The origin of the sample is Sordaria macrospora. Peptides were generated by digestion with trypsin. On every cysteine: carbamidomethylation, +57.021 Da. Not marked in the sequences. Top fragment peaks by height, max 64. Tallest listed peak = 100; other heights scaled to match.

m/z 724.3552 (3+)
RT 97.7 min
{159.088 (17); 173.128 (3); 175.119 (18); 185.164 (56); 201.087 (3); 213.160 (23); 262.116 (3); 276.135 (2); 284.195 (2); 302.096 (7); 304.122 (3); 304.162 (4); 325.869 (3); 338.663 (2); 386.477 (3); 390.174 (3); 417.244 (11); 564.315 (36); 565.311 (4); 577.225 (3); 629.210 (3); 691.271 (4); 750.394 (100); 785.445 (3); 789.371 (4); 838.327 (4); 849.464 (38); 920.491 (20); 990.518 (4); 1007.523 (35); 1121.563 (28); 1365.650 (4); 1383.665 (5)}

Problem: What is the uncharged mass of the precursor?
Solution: 2170.044 Da. Working: subtract the proton mass 1.00728 from the m/z, then multiply by 3.

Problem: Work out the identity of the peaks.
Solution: {"y1 +R": 175.119, "y2 +E": 304.162, "y3 +L": 417.244, "y4 +F": 564.315, "y5 +W": 750.394, "y6 +V": 849.464, "y7 +A": 920.491, "y8 +S": 1007.523, "y9 +N": 1121.563, "b2 +VI": 213.160, "b3 +A": 284.195, "b7": 789.371, "y8-NH3": 990.518, "y11-NH3": 1365.650, "a2": 185.164, "int NF": 262.116, "int FQ": 276.135, "int ADD": 302.096, "int FQN": 390.174}

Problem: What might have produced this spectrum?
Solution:
1) VIADDFQNFNSAVWFLER | 99%

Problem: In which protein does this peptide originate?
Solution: Uncharacterized protein (SMACR_08466, A0A8S8ZC43), residues 138 to 155.

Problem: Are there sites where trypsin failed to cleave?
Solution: Missed cleavages: none.

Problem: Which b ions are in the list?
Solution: b2, b3 and b7.